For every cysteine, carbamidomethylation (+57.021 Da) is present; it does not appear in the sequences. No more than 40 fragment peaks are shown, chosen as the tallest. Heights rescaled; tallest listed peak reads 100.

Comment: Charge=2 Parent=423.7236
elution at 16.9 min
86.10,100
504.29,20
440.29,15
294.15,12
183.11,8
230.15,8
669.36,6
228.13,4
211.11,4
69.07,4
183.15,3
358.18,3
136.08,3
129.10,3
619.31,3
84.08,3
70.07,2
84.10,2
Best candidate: INDPIM(+15.99)K
ID confidence: fairly confident
Close rivals: none close
Chemical formula: C36H63N9O12S
Calculated monoisotopic mass: 845.4317 Da
Precursor error: +1.1 ppm
Explained intensity: 82%
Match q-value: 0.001
Source protein: Cyclic di-AMP receptor B (darB, O31698)
Species: Bacillus subtilis
Specificity: one end was not made by the enzyme
Order not shown by the fragments: I1-N2, P4-I5, M6-K7
Peak annotations:
- 294.15: y(2)
- 504.29: y(4)
- 619.31: y(5)
- 228.13: b(2)
- 129.10: y(1)-H2O
- 230.15: y(2)-CH4SO
- 669.36: y(6)-CH4SO
- 358.18: y(6)-H2O²⁺
- 211.11: b(2)-NH3
- 70.07: immonium P
- 84.08: immonium K-NH3
- 86.10: immonium L/I

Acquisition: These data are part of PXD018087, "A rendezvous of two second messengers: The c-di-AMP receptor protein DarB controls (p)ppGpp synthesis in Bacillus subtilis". Organism of origin: Bacillus subtilis subsp. subtilis str. 168. The protein sample was treated with trypsin for digestion. Note that fragmentation was by HCD.